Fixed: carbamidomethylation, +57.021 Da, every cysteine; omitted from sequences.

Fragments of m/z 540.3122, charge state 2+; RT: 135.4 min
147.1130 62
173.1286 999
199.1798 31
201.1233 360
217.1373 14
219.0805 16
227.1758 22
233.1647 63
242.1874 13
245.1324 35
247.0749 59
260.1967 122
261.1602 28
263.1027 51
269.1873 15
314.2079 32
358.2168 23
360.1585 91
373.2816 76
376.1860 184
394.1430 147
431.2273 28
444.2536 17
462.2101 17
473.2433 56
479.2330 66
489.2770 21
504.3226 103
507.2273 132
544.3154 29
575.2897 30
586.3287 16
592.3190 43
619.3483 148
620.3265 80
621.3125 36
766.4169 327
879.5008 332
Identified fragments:
173.13	a2
201.12	b2
879.50	y7
766.42	y6
376.19	int(LFD)
619.35	y5
394.14	int(FDM)
507.23	int(LFDM)
260.20	y2
504.32	y4
360.16	int(DML)
373.28	y3
233.16	int(LF-CO)
147.11	y1
247.07	int(DM)
473.24	int(DMLL)
263.10	int(FD)
245.13	int(ML)
314.21	b3
199.18	int(LL-CO)
261.16	int(LF)
358.22	int(MLL)
227.18	int(LL)
219.08	int(DM-CO)
217.14	int(ML-CO)
242.19	y2-H2O
Peptide matches:
  SLLFDMLLK, probability 99%
Modifications: none | Precursor error: +0.2 ppm | Bonds covered: 7 of 8 | Protein's organism: Bdellovibrio bacteriovorus | Observed mass: 1078.610 Da | Residues whose order the peaks leave open: S1-L2

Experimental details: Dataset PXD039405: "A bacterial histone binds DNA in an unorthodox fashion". Conditions of this sample: organism: Bdellovibrio bacteriovorus; material: cells; extract: whole cell extract; method: Q Exactive, HCD, 120 min gradient. Enzyme: trypsin. Fragmented by HCD.